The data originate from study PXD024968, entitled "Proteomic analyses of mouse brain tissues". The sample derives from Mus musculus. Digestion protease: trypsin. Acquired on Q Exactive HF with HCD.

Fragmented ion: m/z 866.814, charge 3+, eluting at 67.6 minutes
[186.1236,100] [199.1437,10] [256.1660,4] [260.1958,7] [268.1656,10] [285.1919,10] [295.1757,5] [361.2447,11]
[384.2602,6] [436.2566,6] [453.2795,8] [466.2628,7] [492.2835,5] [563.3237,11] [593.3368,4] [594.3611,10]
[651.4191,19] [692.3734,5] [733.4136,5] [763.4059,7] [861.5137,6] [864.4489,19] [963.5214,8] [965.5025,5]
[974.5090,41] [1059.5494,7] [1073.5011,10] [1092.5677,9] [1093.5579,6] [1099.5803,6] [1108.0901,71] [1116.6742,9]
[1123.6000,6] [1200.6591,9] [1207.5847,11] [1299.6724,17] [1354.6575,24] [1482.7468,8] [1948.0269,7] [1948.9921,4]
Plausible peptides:
1) VVGKPGIPTGPIKFDEVTAEAMTLK: 99%
Molecular formula: C118H196N28O35S
Theoretical neutral mass: 2597.4139 Da
Bonds covered: 17 of 24
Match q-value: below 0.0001
Protein: Titin (Ttn, A2ASS6)
Protein positions: 21861-21885
Organism: Mus musculus
Ion assignments: 186.1236 -> internal-GK, 199.1437 -> b(2), 256.1660 -> b(3), 260.1958 -> y(2), 268.1656 -> internal-PGI, 285.1919 -> internal-VGK, 361.2447 -> y(3), 384.2602 -> b(4), 466.2628 -> internal-PGIPT, 492.2835 -> y(4), 563.3237 -> y(5), 594.3611 -> internal-PTGPIK, 651.4191 -> b(7), 692.3734 -> y(6), 763.4059 -> y(7), 864.4489 -> y(8), 963.5214 -> y(9), 965.5025 -> y(18)-H2O²⁺, 974.5090 -> y(18)²⁺, 1059.5494 -> y(20)²⁺, 1092.5677 -> y(10), 1099.5803 -> y(21)-NH3²⁺, 1108.0901 -> y(21)²⁺, 1116.6742 -> b(12), 1200.6591 -> y(23)²⁺, 1207.5847 -> y(11), 1354.6575 -> y(12), 1482.7468 -> y(13), 1948.0269 -> y(18)